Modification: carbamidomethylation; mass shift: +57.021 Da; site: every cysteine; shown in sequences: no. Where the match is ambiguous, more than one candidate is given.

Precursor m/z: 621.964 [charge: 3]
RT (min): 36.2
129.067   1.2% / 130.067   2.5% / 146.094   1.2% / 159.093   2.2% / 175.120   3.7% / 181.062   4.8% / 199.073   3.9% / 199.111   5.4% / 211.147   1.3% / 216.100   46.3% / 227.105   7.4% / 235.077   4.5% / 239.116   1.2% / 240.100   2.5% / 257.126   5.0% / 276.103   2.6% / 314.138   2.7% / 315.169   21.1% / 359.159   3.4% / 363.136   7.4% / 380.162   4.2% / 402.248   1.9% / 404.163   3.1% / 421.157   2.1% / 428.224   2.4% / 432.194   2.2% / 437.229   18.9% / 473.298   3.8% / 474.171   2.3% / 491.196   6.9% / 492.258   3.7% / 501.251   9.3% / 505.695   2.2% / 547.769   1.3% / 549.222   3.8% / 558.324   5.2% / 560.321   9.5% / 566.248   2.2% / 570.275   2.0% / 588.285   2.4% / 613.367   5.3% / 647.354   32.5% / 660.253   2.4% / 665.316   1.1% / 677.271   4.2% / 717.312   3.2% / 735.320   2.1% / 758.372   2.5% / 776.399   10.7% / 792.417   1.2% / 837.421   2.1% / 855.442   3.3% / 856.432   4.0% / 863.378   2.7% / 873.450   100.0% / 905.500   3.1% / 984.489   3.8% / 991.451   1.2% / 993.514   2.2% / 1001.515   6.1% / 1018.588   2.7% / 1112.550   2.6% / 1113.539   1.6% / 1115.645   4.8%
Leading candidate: SQVWSM[Oxidation]QQPESSANIR
Probability correct: 99%
Modified residues: oxidation on M6
Monoisotopic mass: 1862.8581 Da
Protein match: Fc receptor-like protein 2 (FCRL2, Q96LA5)
Residues: 475-490
Species: Homo sapiens
Residues the ladder does not order: S1-Q2, S12-A13, N14-I15
Ion assignments:
129.067   1.2% "unknown" / 130.067   2.5% "unknown" / 146.094   1.2% "unknown" / 159.093   2.2% "W immonium" / 175.120   3.7% "y1" / 181.062   4.8% "unknown" / 199.073   3.9% "b2-NH3" / 199.111   5.4% "internal PE-CO" / 211.147   1.3% "unknown" / 216.100   46.3% "b2" / 227.105   7.4% "internal PE" / 235.077   4.5% "internal SM[Oxidation]" / 239.116   1.2% "unknown" / 240.100   2.5% "unknown" / 257.126   5.0% "internal QQ" / 276.103   2.6% "internal M[Oxidation]Q" / 314.138   2.7% "internal PES" / 315.169   21.1% "b3" / 359.159   3.4% "unknown" / 363.136   7.4% "internal SM[Oxidation]Q" / 380.162   4.2% "unknown" / 402.248   1.9% "y3" / 404.163   3.1% "internal M[Oxidation]QQ" / 421.157   2.1% "internal WSM[Oxidation]" / 428.224   2.4% "y8-H2O^2" / 432.194   2.2% "unknown" / 437.229   18.9% "y8^2" / 473.298   3.8% "unknown" / 474.171   2.3% "unknown" / 491.196   6.9% "internal SM[Oxidation]QQ" / 492.258   3.7% "y9-H2O^2" / 501.251   9.3% "b4" / 505.695   2.2% "unknown" / 547.769   1.3% "unknown" / 549.222   3.8% "internal WSM[Oxidation]Q" / 558.324   5.2% "unknown" / 560.321   9.5% "y5" / 566.248   2.2% "unknown" / 570.275   2.0% "b5-H2O" / 588.285   2.4% "b5" / 613.367   5.3% "unknown" / 647.354   32.5% "y6" / 660.253   2.4% "unknown" / 665.316   1.1% "unknown" / 677.271   4.2% "unknown" / 717.312   3.2% "b6-H2O" / 735.320   2.1% "b6" / 758.372   2.5% "unknown" / 776.399   10.7% "y7" / 792.417   1.2% "unknown" / 837.421   2.1% "unknown" / 855.442   3.3% "y8-H2O" / 856.432   4.0% "y8-NH3" / 863.378   2.7% "b7" / 873.450   100.0% "y8" / 905.500   3.1% "unknown" / 984.489   3.8% "y9-NH3" / 991.451   1.2% "unknown" / 993.514   2.2% "unknown" / 1001.515   6.1% "y9" / 1018.588   2.7% "unknown" / 1112.550   2.6% "y10-NH3" / 1113.539   1.6% "unknown" / 1115.645   4.8% "unknown"

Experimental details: Organism of origin: Homo sapiens. The spectra were recorded with HCD fragmentation.